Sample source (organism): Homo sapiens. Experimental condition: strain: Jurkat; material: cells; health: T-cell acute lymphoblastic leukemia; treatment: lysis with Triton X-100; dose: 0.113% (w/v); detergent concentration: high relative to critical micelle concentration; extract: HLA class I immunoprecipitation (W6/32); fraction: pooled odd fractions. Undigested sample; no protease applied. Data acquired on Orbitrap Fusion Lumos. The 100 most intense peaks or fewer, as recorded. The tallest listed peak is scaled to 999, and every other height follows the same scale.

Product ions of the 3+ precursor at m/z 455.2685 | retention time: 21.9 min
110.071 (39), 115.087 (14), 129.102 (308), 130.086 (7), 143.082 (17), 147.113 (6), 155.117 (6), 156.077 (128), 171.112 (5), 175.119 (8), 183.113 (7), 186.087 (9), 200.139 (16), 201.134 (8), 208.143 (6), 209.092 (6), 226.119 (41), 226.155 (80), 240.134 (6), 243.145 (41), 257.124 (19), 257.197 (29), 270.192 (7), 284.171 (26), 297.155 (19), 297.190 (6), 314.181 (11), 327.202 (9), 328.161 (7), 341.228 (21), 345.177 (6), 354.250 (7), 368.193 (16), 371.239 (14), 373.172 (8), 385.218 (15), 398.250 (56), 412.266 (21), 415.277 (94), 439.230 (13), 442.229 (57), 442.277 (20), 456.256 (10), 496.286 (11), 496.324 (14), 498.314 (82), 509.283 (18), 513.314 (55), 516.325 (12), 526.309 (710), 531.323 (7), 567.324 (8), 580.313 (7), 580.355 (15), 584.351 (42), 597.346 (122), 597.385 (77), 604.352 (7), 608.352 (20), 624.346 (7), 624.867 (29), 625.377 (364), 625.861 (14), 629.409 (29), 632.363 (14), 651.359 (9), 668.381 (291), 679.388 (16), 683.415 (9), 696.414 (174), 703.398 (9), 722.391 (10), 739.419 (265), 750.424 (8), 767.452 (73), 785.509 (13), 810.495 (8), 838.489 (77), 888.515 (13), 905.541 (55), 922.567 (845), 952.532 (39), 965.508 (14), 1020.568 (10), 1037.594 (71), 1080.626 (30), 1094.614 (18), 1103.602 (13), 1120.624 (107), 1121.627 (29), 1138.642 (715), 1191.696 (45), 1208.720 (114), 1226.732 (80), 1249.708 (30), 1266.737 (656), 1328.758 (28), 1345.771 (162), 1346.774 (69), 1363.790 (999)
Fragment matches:
| m/z | ion |
|---|---|
| 110.071 | H immonium |
| 175.119 | y1 |
| 208.143 | b2-H2O |
| 226.155 | b2 |
| 314.181 | y3-NH3 |
| 327.202 | b3 |
| 345.177 | int. KTD |
| 442.229 | b4 |
| 442.277 | y4-NH3 |
| 516.325 | y5 |
| 624.867 | y11-H2O(2+) |
| 629.409 | y6 |
| 785.509 | y7 |
| 905.541 | y8-NH3 |
| 922.567 | y8 |
| 1020.568 | y9-NH3 |
| 1037.594 | y9 |
| 1120.624 | y10-H2O |
| 1121.627 | y10-H2O isotope |
| 1138.642 | y10 |
| 1249.708 | y11-NH3 |
| 1266.737 | y11 |
| 1363.790 | p |
Call: PKTDHRLGKVGR
Confidence in the match: 99%
Other contenders: n/a
Formula: C58H102N22O16
Calculated mass: 1362.7844 Da
Mass error: -0.5 ppm
Cleavages seen: 8 of 11
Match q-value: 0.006
Protein's organism: Homo sapiens
Neutral mass: 1362.784 Da
Probable second peptide in the scan: RIAGQVAAANKKH, charge 3, m/z 455.27; its peaks: y1 156.077, b2 270.192, y2 284.171, b3 341.228, b4 398.250, y3 412.266, b5 526.309, y5 597.346, b6 625.377, y6 668.381, b7 696.414, y7 739.419, b8 767.452, b9 838.489, b10 952.532, b11 1080.626, b12 1208.720